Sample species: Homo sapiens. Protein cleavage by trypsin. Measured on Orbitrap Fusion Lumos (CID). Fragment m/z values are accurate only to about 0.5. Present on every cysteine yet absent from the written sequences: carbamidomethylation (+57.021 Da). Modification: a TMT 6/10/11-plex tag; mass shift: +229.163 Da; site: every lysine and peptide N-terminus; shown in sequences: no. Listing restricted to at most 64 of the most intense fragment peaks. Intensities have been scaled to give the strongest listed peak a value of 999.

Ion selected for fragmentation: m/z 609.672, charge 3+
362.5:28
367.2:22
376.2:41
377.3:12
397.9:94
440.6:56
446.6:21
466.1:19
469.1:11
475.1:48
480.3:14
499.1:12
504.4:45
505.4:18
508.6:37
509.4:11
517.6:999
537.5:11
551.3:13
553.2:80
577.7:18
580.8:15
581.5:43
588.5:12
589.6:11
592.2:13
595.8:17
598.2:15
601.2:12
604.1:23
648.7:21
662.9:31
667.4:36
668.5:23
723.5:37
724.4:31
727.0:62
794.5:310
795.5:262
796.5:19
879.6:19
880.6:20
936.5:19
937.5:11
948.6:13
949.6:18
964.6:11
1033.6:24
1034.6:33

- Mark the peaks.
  {"362.5": "b4++", "376.2": "y1", "377.3": "y1 13C", "397.9": "b5++", "475.1": "b7++", "504.4": "y2", "505.4": "y2 13C", "517.6": "y7++", "667.4": "y3", "723.5": "b4", "794.5": "b5", "948.6": "b7", "1033.6": "y7"}

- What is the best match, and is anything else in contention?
  LHGWAPGPDYQK (prob. 0.99)

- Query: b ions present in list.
  b4, b5 and b7.

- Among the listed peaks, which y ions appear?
  y1, y2, y3 and y7.

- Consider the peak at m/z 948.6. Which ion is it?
  The signal at m/z 948.6 corresponds to b7, namely the first 7 residues (LHGWAPG), charge 1+.

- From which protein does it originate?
  Protein PRRC2B (PRRC2B, Q5JSZ5), residues 458 to 469.